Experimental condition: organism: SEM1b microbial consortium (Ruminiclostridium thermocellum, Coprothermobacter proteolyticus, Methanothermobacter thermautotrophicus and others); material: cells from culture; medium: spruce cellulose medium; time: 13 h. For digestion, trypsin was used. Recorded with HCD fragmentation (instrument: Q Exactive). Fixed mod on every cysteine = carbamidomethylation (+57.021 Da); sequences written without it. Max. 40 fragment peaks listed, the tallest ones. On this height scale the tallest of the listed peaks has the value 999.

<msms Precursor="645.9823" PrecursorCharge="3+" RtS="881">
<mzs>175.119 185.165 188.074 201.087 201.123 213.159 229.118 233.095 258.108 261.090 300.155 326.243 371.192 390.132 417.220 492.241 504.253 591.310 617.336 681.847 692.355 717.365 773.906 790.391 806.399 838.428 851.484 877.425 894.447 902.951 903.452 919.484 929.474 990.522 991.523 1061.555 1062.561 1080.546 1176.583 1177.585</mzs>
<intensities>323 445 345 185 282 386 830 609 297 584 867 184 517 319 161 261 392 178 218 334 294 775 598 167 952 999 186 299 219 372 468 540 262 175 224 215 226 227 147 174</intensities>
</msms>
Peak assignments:
mz,ion
175.119,y1
417.220,y4
504.253,y5
617.336,y6
929.474,y9
681.847,y12(2+)
717.365,y13(2+)
773.906,y14(2+)
838.428,y15(2+)
902.951,y16(2+)
261.090,b2
390.132,b3
233.095,a2
201.123,int LS
903.452,y16(2+) 13C
Suggested sequence: MEELANRYPSQLSGGQR
ID confidence: confident, 99%
Other possibilities: none in contention
Precursor error: -0.9 ppm
Bond coverage: 10 of 16
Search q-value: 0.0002
Protein: Sulfate ABC transporter, ATPase subunit (Cthe_2534, A3DIF7)
Measured neutral mass: 1934.925 Da
Order not shown by the fragments: N6-Y8, P9-Q11, G14-Q16